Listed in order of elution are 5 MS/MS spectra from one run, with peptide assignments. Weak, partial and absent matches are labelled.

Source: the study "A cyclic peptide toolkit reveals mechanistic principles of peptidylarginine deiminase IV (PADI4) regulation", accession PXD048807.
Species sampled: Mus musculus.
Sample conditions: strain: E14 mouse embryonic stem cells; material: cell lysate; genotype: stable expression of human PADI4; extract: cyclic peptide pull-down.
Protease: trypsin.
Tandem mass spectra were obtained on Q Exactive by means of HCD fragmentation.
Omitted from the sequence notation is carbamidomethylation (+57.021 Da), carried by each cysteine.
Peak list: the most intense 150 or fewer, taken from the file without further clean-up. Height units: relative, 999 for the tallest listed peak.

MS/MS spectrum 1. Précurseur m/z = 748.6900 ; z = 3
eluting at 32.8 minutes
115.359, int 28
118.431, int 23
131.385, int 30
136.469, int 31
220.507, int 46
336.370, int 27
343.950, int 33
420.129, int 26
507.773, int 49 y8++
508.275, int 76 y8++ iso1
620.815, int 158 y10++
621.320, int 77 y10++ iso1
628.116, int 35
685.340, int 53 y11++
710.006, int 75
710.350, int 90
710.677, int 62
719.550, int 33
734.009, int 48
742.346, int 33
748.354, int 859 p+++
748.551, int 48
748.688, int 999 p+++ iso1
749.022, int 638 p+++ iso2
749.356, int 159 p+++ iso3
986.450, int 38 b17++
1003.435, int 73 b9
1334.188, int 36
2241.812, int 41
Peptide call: DRTEATAEEPEEREQVTPR as its M+1 isotope
Chance of being right: 0.60

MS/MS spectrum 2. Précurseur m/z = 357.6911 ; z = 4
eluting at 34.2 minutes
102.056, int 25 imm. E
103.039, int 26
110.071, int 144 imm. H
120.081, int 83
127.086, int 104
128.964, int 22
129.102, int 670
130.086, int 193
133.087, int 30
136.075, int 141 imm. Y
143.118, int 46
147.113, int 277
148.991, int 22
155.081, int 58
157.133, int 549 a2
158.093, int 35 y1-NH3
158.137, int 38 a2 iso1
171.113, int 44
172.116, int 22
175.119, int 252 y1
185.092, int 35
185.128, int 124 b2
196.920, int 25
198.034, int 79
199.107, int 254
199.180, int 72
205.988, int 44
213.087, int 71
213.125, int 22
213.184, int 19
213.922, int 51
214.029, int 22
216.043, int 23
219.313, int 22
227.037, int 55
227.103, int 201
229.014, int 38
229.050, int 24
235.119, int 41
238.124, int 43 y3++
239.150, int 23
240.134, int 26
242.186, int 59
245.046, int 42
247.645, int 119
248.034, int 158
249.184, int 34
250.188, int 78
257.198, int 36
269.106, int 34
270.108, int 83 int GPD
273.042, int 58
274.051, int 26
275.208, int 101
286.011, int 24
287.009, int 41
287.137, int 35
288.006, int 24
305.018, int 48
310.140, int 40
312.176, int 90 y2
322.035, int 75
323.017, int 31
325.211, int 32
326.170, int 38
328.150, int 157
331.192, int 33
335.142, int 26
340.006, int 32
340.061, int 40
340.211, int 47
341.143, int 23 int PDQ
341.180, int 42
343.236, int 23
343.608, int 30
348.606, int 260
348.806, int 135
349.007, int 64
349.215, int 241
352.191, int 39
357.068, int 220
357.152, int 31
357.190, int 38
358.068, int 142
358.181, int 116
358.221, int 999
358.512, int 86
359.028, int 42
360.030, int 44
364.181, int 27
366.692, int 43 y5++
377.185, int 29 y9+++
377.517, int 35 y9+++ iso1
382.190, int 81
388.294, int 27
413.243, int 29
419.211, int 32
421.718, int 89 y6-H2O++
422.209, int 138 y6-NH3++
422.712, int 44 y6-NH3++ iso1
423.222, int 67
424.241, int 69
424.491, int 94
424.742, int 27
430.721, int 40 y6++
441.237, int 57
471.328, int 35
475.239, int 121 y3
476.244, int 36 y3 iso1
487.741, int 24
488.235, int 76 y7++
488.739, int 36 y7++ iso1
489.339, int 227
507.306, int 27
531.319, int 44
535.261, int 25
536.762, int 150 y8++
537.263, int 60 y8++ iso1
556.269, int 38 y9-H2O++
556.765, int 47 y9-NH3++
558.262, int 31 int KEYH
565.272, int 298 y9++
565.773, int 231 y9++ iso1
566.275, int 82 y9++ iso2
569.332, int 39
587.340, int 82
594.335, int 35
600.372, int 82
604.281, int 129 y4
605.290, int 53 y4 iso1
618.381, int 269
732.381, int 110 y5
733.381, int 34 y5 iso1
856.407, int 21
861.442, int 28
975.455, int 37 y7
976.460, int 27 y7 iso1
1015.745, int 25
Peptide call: ALIGPDQKEYHR as its M+1 isotope
Chance of being right: 0.99

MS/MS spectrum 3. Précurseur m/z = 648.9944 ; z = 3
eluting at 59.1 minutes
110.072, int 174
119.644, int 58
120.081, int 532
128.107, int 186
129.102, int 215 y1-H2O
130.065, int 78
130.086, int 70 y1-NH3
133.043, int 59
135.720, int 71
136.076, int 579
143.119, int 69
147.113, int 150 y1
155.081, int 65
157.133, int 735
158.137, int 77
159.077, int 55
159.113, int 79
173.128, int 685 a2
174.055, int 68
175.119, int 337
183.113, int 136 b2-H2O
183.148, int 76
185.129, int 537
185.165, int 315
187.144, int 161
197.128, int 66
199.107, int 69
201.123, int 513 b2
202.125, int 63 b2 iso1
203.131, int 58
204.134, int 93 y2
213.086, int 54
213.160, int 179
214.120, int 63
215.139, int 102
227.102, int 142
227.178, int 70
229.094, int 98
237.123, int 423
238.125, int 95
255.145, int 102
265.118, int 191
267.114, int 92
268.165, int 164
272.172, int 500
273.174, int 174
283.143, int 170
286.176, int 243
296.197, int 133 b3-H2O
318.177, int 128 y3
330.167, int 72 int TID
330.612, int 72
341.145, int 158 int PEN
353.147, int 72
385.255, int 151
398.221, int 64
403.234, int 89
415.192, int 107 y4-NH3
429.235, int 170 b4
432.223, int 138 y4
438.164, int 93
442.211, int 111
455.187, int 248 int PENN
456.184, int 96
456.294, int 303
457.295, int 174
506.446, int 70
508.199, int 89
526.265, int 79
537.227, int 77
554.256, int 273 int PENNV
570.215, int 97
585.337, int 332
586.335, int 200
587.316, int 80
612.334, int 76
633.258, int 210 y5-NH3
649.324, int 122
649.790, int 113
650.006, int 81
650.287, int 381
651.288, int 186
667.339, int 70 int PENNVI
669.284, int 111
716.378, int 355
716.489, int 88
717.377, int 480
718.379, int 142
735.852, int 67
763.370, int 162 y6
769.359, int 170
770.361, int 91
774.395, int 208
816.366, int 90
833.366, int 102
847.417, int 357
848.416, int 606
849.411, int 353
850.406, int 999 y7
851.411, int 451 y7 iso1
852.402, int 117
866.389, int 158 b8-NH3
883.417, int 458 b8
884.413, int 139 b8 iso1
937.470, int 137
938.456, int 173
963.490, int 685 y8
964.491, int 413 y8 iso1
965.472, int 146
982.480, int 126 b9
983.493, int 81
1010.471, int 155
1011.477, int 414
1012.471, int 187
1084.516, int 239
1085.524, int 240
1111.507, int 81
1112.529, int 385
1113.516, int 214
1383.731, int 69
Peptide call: VTIDPENNVISIW(diox)NNGK
Chance of being right: 0.90

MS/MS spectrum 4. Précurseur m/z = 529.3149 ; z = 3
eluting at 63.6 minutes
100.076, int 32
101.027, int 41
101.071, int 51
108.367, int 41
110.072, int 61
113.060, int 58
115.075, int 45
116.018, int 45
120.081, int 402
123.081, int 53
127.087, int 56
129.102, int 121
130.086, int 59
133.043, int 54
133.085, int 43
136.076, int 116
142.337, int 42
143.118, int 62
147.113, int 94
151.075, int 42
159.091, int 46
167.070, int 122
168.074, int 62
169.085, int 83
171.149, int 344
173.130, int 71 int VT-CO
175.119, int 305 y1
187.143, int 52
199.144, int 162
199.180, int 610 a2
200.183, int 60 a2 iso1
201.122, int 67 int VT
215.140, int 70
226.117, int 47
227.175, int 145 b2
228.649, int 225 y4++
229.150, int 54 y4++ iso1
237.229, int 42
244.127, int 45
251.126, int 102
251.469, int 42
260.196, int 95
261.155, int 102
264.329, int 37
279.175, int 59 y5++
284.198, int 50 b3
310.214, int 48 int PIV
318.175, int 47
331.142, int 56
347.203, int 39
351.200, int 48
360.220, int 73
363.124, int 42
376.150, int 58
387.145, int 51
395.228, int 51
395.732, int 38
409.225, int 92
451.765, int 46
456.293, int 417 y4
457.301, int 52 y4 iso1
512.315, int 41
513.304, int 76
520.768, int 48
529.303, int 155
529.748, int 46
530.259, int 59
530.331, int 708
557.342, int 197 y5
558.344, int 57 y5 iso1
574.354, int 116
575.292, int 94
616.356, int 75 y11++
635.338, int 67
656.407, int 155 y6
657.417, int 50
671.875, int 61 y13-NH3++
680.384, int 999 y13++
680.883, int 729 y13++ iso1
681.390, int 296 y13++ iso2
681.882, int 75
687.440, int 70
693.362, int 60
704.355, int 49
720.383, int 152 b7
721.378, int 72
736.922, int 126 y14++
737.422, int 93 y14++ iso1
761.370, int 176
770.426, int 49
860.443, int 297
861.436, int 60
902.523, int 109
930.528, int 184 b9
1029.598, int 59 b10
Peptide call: LLGATELPIVTPALR plus a sodium ion in place of a proton (+21.982 Da), site not determined
Chance of being right: 0.90

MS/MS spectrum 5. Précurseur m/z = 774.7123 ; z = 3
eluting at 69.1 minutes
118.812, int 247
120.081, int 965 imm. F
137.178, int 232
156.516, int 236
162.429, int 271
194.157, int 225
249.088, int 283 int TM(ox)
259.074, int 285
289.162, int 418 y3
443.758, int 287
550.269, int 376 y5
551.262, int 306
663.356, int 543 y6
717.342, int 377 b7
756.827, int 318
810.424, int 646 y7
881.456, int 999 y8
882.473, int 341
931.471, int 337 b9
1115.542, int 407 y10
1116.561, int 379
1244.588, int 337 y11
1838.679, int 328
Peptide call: DRLSASSLTM(ox)ESFAFLW(kyn)AGGR
Chance of being right: 0.40